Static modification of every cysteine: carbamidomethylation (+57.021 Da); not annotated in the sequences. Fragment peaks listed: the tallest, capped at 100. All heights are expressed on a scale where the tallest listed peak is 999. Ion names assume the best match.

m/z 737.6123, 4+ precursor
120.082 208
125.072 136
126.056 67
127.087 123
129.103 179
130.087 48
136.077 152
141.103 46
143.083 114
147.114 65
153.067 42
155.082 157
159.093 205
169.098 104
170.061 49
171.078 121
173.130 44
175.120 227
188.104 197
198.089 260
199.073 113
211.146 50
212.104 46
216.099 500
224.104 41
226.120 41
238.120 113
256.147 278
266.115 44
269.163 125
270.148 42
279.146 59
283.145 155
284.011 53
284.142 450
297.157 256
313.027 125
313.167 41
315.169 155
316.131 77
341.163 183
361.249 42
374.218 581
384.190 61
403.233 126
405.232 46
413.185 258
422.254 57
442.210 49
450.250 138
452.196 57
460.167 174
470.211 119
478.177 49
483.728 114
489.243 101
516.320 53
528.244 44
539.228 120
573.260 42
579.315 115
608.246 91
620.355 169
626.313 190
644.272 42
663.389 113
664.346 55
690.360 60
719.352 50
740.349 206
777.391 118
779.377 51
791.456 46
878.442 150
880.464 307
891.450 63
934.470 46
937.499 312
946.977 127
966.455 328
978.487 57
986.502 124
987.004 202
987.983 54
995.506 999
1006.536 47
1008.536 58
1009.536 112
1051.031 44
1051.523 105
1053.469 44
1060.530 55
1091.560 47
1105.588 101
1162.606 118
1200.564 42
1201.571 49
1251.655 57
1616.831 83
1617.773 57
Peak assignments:
| m/z | ion |
|---|---|
| 175.12 | y1 |
| 374.22 | y3 |
| 489.24 | y4 |
| 626.31 | y5 |
| 740.35 | y6 |
| 966.46 | y8 |
| 483.73 | y8++ |
| 1053.47 | y9 |
| 946.98 | y17++ |
| 995.51 | y18++ |
| 216.10 | b2 |
| 315.17 | b3 |
| 986.50 | y18-H2O++ |
| 987.00 | y18-NH3++ |
| 1051.03 | y19-H2O++ |
| 1051.52 | y19-NH3++ |
| 198.09 | b2-H2O |
| 199.07 | b2-NH3 |
| 297.16 | b3-H2O |
| 384.19 | b4-H2O |
| 528.24 | b6-H2O |
| 1617.77 | b16-NH3 |
| 188.10 | a2 |
| 127.09 | int. GP-CO |
| 141.10 | int. PA-CO |
| 155.08 | int. GP |
| 169.10 | int. PA |
| 256.15 | int. PW-CO |
| 284.14 | int. PW |
| 316.13 | int. WE |
| 341.16 | int. GPW |
| 413.19 | int. PWE |
| 422.25 | int. PPAR |
| 452.20 | int. HDQA |
| 120.08 | imm F |
| 159.09 | imm W |
Call: NTVSSGPWEPPARPGTLFSPENHDQAR
Probability correct: 0.90
Molecular formula: C128H191N39O42; Backbone bonds with an ion: 11 of 26; Protein's organism: Homo sapiens; Stretches of unproven order: N1-T2, S4-E9, P11-F18, P20-E21, Q25-A26

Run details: Species: Homo sapiens. Digestion was done with trypsin. Fragmentation | HCD.